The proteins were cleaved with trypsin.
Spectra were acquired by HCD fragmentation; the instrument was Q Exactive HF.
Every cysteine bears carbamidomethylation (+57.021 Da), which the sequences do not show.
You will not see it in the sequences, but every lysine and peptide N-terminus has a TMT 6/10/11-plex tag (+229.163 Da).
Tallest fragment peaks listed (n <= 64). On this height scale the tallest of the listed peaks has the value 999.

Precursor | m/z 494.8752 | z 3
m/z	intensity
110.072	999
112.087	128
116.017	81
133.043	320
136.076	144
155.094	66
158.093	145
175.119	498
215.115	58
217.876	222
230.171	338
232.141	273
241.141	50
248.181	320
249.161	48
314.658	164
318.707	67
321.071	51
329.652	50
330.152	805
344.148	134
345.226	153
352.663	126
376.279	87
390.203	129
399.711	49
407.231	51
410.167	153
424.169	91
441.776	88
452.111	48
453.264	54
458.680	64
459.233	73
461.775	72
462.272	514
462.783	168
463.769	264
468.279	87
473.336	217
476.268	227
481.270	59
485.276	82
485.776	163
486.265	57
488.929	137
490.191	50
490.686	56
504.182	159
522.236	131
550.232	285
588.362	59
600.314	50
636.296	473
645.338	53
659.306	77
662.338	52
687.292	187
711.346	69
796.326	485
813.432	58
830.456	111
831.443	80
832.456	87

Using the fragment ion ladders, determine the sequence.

Precursor m/z 494.8752 at 3+ works out to 1481.604 Da neutral mass.

Take water plus a proton (19.018) as the start and read the y series from the C-terminus:
y1 175.119: +156.101 = R
y2 232.141: +57.022 = G
y3 345.226: +113.085 = L/I
y4 476.268: +131.042 = M
y5 636.296: +160.028 = C(+57.02)
y6 796.326: +160.030 = C(+57.02)
Step from the last y ion to MH+: 686.29 = residues left unassigned

b series, read from the N-terminus, beginning at a proton (1.007):
b1 390.203: +389.196 = C(+57.02) with the terminal +229.16
b2 550.232: +160.029 = C(+57.02)
b3 687.292: +137.060 = H

It matches CCHCCMLGR, which is 1481.602 Da by calculation. Telling L from I takes more than these masses.

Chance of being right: 99%
Annotated peaks: 175.119 -> y1 | 232.141 -> y2 | 345.226 -> y3 | 476.268 -> y4 | 636.296 -> y5 | 796.326 -> y6 | 390.203 -> b1 | 550.232 -> b2 | 687.292 -> b3 | 344.148 -> b3++ | 424.169 -> b4++ | 504.182 -> b5++ | 158.093 -> y1-NH3 | 215.115 -> y2-NH3 | 459.233 -> y4-NH3 | 458.680 -> y7-NH3++ | 522.236 -> a2 | 659.306 -> a3 | 321.071 -> internal-CC | 452.111 -> internal-CCM | 110.072 -> Imm-H | 112.087 -> Imm-R-NH3 | 133.043 -> Imm-C(cam) | 230.171 -> cleaved tag